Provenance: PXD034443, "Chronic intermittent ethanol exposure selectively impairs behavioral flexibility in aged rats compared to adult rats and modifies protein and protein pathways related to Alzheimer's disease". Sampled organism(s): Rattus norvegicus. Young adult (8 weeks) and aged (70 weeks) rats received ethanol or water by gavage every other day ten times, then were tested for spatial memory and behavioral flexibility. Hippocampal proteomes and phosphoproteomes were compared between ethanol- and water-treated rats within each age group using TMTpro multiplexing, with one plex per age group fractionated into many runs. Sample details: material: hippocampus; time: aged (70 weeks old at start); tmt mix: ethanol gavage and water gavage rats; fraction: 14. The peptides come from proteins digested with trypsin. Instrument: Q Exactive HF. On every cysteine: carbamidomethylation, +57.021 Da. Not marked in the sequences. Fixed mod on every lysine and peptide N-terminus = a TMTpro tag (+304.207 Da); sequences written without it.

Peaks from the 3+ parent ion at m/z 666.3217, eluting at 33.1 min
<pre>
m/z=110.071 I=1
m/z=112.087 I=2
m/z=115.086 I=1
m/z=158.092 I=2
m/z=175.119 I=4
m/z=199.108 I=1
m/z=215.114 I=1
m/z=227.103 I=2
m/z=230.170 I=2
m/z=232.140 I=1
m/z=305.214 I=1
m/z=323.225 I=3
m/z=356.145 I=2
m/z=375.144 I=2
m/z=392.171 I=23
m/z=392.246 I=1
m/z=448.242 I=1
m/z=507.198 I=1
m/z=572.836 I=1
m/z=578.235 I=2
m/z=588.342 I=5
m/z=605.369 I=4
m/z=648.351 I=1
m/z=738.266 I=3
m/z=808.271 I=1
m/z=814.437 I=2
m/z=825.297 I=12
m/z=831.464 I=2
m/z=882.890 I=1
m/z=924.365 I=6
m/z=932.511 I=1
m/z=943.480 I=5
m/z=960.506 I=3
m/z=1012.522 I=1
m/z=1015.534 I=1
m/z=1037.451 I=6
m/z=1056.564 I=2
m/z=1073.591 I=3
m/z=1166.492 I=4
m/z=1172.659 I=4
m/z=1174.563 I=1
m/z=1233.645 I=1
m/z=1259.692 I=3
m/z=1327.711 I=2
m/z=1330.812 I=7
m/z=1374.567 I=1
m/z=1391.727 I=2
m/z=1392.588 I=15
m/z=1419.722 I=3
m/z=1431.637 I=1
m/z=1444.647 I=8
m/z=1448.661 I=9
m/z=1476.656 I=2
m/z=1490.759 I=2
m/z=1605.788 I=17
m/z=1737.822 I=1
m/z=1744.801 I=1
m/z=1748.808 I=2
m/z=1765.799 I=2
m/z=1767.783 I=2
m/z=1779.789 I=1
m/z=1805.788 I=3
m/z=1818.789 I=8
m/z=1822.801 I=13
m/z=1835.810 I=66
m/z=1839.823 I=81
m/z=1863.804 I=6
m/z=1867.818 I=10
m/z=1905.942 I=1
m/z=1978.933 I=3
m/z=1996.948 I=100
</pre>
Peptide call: SGRPEELVSCADCGR
Match probability: 0.99
Modifications: only the fixed ones
Elemental formula: C73[13C]7H134N24[15N]2O29S2
Share of listed intensity explained: 50%
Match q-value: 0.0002
Identified fragments:
- 112.09: imm. R-NH3
- 158.09: y1-NH3
- 175.12: y1
- 215.11: y2-NH3
- 232.14: y2
- 305.21: intact tag
- 356.15: internal PEE
- 375.14: y3-NH3
- 392.17: y3
- 392.25: b1
- 507.20: y4
- 578.24: y5
- 588.34: b3-NH3
- 605.37: b3
- 738.27: y6
- 808.27: y7-NH3
- 814.44: b5-NH3
- 825.30: y7
- 831.46: b5
- 924.37: y8
- 932.51: a6
- 943.48: b6-NH3
- 960.51: b6
- 1037.45: y9
- 1056.56: b7-NH3
- 1073.59: b7
- 1166.49: y10
- 1172.66: b8
- 1259.69: b9
- 1374.57: y12-H2O
- 1391.73: a10
- 1392.59: y12
- 1419.72: b10
- 1490.76: b11
- 1605.79: b12
- 1996.95: prec